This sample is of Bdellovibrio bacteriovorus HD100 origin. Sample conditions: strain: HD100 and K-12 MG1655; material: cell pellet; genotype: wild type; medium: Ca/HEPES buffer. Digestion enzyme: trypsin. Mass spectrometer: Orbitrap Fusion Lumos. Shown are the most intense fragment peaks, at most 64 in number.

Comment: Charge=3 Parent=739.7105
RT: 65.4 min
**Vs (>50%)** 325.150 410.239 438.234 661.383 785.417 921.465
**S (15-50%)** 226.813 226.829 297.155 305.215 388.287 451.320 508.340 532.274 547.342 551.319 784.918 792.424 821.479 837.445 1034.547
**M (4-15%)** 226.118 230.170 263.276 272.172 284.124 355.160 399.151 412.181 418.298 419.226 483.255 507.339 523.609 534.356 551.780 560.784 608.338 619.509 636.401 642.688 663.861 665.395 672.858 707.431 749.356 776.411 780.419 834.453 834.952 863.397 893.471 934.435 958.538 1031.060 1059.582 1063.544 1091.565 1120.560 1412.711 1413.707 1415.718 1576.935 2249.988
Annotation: 451.320 y1, 418.298 b1, 547.342 b2, 661.383 b3, 792.424 b4, 921.465 b5, 1034.547 b6, 1091.565 b7, 534.356 y2-CH4SO, 665.395 y3-CH4SO, 893.471 a5, 305.215 whole tag
Leading candidate: [TMTpro]-LENMEIGPEGNMM[Oxidation]K[TMTpro]
How sure: 0.50
Next best: [TMTpro]-LENMEIGPEGNM[Oxidation]MK[TMTpro] (prob. 0.50)
Same sequence; the site is what is uncertain.
Protein: Valine--tRNA ligase (valS, A0A1Z3NBY0); Location: 790-803; Species: Bdellovibrio bacteriovorus